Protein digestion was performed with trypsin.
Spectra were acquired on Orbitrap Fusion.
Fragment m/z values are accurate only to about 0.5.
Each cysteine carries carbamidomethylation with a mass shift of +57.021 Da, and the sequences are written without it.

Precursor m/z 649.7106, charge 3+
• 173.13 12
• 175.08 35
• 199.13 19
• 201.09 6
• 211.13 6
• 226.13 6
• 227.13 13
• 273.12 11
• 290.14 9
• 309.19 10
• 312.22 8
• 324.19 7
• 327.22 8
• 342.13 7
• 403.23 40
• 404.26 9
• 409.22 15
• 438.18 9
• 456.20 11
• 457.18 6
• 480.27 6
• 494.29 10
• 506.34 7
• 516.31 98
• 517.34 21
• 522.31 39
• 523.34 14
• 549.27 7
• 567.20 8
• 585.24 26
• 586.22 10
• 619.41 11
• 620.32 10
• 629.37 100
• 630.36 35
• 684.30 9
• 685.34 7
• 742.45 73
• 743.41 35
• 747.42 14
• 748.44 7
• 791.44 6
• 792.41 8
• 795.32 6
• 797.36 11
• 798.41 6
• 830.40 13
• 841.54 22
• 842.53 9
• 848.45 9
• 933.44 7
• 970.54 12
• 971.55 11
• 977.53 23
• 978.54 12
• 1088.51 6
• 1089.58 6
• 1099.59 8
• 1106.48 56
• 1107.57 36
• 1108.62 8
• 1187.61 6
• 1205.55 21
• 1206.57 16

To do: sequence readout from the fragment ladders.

The neutral mass calculated from the precursor m/z 649.7106 and charge 3+ is 1946.110 Da.

The y ladder begins at 19.018 (water plus a proton) and is read from the C-terminus:
y1 175.08: +156.06 = R
y2 290.14: +115.06 = D
y3 403.23: +113.09 = L/I
y4 516.31: +113.08 = L/I
y5 629.37: +113.06 = L/I
y6 742.45: +113.08 = L/I
y7 841.54: +99.09 = V
y8 970.54: +129.00 = E
y9 1099.59: +129.05 = E
MH+ exceeds the last y ion by 847.53, corresponding to a gap, not read here

b series, N-terminal end first, starting from the mass of a proton (1.007):
b2 211.13: +210.12 = a gap, perhaps L/I + P
b3 312.22: +101.09 = T
b4 409.22: +97.00 = P
b5 522.31: +113.09 = L/I
b6 619.41: +97.10 = P
b(n) 747.42: +128.01 = a gap, perhaps K/Q, or A + G
b(n) 848.45: +101.03 = T
b(n) 977.53: +129.08 = E
b(n) 1106.48: +128.95 = E
b(n) 1205.55: +99.07 = V

What the steps support is <210.12>TPLP<128.01>TEEVLLLLDR; they leave the rest open. Any L could be I.

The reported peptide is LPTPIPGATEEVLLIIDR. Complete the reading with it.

The gap of 210.12 is LP, calculated 210.137.
The gap of 128.01 is GA, calculated 128.059.
Calculated mass 1946.109 Da; observed 1946.110 Da.

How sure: 99%
Peak assignments:
y1	175.08
b2	211.13
y2-NH3	273.12
y2	290.14
b3	312.22
y3	403.23
y3 M+1	404.26
b4	409.22
b10-H2O++	480.27
a5	494.29
y4	516.31
y4 M+1	517.34
b5	522.31
b5 M+1	523.34
b6	619.41
y5	629.37
y5 M+1	630.36
y6	742.45
y6 M+1	743.41
b8	747.42
b8 M+1	748.44
b9-H2O	830.40
y7	841.54
y7 M+1	842.53
b9	848.45
y8	970.54
b10	977.53
b10 M+1	978.54
b11-H2O	1088.51
y9	1099.59
b11	1106.48
b11 M+1	1107.57
b12-H2O	1187.61
b12	1205.55
b12 M+1	1206.57